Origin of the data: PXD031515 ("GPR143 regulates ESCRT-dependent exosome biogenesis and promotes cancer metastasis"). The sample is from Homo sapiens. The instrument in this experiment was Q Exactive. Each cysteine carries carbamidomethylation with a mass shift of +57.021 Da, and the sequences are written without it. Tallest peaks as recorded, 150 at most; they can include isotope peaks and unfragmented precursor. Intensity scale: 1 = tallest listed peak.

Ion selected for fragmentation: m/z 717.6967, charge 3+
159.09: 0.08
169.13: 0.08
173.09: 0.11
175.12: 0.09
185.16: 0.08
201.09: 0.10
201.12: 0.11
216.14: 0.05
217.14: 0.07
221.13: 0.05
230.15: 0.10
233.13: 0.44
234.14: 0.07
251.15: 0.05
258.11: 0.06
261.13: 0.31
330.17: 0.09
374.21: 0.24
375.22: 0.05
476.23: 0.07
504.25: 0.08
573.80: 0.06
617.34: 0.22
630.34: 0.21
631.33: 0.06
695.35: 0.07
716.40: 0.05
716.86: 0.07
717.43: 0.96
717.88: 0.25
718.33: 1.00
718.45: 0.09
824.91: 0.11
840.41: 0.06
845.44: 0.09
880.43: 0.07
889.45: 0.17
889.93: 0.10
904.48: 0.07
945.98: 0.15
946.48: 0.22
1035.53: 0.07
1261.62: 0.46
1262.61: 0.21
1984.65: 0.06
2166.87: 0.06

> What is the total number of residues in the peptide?
Peptide length = 19 residues.

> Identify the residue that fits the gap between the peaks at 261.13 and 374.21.
The residue mass of leucine or isoleucine (L/I) is 113.08, which matches the gap of 113.08.

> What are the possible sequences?
M[Oxidation]LLEASTKPEMSTVINNTR (confidence 0.99)

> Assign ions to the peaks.
m/z 173.09: int EA-CO
m/z 175.12: y1+
m/z 201.09: int EA
m/z 201.12: int TV
m/z 230.15: int TK
m/z 233.13: a2+
m/z 234.14: a2+ 13C
m/z 261.13: b2+
m/z 374.21: b3+
m/z 375.22: b3+ 13C
m/z 504.25: y4+
m/z 617.34: y5+
m/z 631.33: y11++
m/z 695.35: y12++
m/z 824.91: y15++
m/z 880.43: y16-H2O++
m/z 889.45: y16++
m/z 889.93: y16++ 13C
m/z 904.48: y8+
m/z 945.98: y17++
m/z 946.48: y17++ 13C
m/z 1035.53: y9+
m/z 1261.62: y11+
m/z 1262.61: y11+ 13C

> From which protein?
Protein SERAC1 (SERAC1, Q96JX3), residues 507 to 525.

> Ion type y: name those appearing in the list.
y1, y4, y5, y8, y9, y11, y12, y15, y16 and y17.

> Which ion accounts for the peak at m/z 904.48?
At m/z 904.48 the ion is y8+, which denotes the last 8 residues (STVINNTR), charge 1+.